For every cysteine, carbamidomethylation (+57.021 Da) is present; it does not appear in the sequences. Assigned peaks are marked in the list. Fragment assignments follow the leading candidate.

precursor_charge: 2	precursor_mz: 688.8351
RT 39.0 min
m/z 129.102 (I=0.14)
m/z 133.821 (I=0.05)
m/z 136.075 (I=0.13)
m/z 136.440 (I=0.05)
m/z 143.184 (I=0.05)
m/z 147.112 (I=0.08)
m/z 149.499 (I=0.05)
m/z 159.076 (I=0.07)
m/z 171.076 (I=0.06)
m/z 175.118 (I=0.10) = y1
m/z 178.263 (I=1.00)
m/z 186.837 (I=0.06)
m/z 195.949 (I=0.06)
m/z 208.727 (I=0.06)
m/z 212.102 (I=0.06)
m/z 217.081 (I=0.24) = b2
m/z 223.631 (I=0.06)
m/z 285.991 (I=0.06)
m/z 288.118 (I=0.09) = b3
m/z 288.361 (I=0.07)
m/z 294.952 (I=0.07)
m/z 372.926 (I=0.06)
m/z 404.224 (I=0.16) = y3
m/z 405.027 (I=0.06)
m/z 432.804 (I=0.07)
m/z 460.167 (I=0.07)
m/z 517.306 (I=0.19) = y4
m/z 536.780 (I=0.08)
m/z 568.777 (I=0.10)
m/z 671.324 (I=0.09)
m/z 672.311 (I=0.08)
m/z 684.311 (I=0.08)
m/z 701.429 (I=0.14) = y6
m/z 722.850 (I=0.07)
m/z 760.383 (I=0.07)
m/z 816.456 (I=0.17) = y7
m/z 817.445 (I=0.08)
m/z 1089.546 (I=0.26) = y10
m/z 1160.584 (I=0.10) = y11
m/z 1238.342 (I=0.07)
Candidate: TDAGSEDAILQTR 99%
Calculated monoisotopic mass: 1375.6579 Da
Matched intensity: 32%
Bond coverage: 7 of 12
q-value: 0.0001

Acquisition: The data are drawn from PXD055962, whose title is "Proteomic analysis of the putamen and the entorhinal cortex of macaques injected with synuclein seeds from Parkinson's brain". Sample details: organism: Papio (baboon). Protease used: trypsin. MS instrument: Orbitrap Fusion Lumos | fragmentation: HCD.